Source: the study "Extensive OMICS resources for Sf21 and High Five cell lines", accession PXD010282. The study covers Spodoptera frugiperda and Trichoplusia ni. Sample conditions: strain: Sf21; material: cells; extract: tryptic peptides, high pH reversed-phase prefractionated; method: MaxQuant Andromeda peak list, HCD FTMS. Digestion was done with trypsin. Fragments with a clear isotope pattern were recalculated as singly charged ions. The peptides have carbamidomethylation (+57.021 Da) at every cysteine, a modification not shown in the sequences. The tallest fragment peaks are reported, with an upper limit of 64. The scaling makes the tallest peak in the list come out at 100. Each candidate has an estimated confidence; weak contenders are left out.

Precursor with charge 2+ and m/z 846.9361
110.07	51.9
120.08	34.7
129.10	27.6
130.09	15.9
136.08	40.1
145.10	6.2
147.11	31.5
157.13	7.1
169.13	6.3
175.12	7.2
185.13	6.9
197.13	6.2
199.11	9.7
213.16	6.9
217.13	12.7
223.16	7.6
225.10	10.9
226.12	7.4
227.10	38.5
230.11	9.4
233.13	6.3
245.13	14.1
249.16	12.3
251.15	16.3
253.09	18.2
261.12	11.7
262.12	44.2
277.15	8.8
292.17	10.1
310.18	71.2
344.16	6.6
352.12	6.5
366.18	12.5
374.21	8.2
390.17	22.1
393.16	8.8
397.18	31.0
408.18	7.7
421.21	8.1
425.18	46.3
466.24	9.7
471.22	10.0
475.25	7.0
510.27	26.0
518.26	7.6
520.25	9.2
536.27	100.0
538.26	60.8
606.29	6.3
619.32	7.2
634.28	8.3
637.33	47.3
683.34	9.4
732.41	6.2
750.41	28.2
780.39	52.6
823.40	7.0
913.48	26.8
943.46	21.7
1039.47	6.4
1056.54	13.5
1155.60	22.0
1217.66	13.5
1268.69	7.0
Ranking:
#1 TADHLVLYPFPEYK (near certain)
Modified residues: none | Calculated mass: 1691.8559 Da | Intensity explained: 86% | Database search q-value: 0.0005 | Observed mass: 1691.858 Da
Fragment annotation:
110.07  Imm-H
120.08  Imm-F
129.10  y1-H2O
130.09  y1-NH3
136.08  Imm-Y
145.10  a2
147.11  y1
199.11  internal PE-CO
213.16  internal LV
217.13  internal PF-CO
223.16  internal HL-CO
225.10  internal DH-CO
227.10  internal PE
233.13  internal YP-CO
245.13  internal PF
249.16  internal LY-CO
251.15  internal HL
253.09  internal DH
261.12  internal YP
277.15  internal LY
292.17  y2-H2O
310.18  y2
366.18  internal DHL
374.21  internal LYP
390.17  internal PEY
397.18  a4
421.21  y3-H2O
425.18  b4
471.22  internal PFPE
510.27  a5
518.26  y4-H2O
520.25  b5-H2O
536.27  y4
538.26  b5
619.32  b6-H2O
634.28  internal PFPEY
637.33  b6
683.34  y5
732.41  b7-H2O
750.41  b7
780.39  y6
913.48  b8
943.46  y7
1056.54  y8
1155.60  y9
1268.69  y10